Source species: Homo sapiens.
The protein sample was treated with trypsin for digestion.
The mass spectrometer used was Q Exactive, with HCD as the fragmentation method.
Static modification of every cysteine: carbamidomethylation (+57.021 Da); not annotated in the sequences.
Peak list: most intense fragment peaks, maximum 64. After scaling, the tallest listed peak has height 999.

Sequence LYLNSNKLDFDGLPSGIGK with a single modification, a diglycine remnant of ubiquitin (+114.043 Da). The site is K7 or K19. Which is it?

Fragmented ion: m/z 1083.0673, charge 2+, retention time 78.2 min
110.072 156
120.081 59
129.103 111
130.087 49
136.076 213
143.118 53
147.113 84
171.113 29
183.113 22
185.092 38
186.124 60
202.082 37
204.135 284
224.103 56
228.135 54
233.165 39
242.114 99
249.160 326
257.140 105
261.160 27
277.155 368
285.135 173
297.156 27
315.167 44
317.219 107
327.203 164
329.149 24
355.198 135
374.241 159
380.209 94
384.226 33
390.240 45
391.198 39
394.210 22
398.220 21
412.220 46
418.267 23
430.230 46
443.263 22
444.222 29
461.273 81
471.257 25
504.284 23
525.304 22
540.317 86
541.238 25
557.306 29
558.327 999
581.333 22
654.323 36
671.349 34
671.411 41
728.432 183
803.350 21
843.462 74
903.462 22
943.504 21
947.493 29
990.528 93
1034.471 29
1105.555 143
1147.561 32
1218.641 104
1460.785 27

The modification resides on K7; written in full, LYLNSNK(gg)LDFDGLPSGIGK. The signal assigned to y2 at 204.135, y6 at 558.327 and y8 at 728.432 is compatible with K7 and not with K19.

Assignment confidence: near certain, 99%
Peaks accounted for:
mz,ion
120.08,Imm-F
129.10,y1-H2O
130.09,y1-NH3
136.08,Imm-Y
143.12,int GL-CO
147.11,y1
171.11,int GL
185.09,int PS
186.12,y2-H2O
202.08,int NS
204.14,y2
224.10,int PSG-H2O
228.14,int LN
242.11,int PSG
249.16,a2
277.16,b2
297.16,int LNS-H2O
315.17,int LNS
317.22,y3
355.20,int GLPS
374.24,y4
390.24,b3
391.20,int YLN
412.22,int PSGIG
443.26,y5-H2O
444.22,int SNK(gg)
461.27,y5
471.26,int K(gg)LD
504.28,b4
540.32,y6-H2O
557.31,int SNK(gg)L
558.33,y6
671.41,y7
728.43,y8
843.46,y9
947.49,b7
990.53,y10
1105.56,y11
1218.64,y12
1460.79,y13